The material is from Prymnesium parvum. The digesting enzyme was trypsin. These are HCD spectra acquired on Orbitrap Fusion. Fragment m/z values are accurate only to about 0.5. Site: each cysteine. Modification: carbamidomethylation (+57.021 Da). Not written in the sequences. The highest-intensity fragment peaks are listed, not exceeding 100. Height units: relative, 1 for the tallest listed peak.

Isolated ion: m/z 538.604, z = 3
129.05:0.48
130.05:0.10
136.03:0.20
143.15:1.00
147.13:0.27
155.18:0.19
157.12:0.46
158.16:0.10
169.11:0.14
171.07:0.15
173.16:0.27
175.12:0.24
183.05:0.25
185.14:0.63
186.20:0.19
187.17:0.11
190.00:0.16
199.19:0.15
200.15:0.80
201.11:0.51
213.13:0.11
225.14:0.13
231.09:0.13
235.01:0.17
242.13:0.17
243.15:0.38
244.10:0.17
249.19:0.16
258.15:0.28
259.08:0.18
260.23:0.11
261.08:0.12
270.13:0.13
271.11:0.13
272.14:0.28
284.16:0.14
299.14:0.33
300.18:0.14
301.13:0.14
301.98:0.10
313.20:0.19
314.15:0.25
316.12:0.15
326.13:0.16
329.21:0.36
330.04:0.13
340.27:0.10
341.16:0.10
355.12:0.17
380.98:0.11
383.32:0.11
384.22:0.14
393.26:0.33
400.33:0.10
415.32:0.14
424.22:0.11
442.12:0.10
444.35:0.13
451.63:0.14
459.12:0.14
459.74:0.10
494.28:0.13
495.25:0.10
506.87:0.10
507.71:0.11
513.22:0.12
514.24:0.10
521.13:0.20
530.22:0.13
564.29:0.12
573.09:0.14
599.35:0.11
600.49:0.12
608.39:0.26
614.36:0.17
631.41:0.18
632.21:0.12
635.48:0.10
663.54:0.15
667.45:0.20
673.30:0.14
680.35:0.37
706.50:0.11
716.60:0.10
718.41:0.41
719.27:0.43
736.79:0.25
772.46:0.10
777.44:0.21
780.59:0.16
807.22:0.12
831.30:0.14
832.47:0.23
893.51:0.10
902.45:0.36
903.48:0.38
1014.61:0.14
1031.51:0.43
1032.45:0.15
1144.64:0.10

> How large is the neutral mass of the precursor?
First m/z − 1.00728, then × 3: 1612.790 Da.

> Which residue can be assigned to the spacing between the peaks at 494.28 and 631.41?
The distance between the peaks is 137.13, which fits the residue mass of histidine (H), 137.06.

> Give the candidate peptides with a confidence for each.
- AAGAEALQALSHTSMR: 0.98

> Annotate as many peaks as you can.
y1	175.12
y3	393.26
y4	494.28
y5	631.41
y6	718.41
y8	902.45
b2	143.15
b3	200.15
b4	271.11
b5	400.33
y1-H2O	157.12
y5-NH3	614.36
a4	243.15

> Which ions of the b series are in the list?
b2, b3, b4 and b5.

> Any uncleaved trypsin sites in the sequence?
None.

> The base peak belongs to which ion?
m/z 143.15, ion b2, the first 2 residues (AA), charge 1+.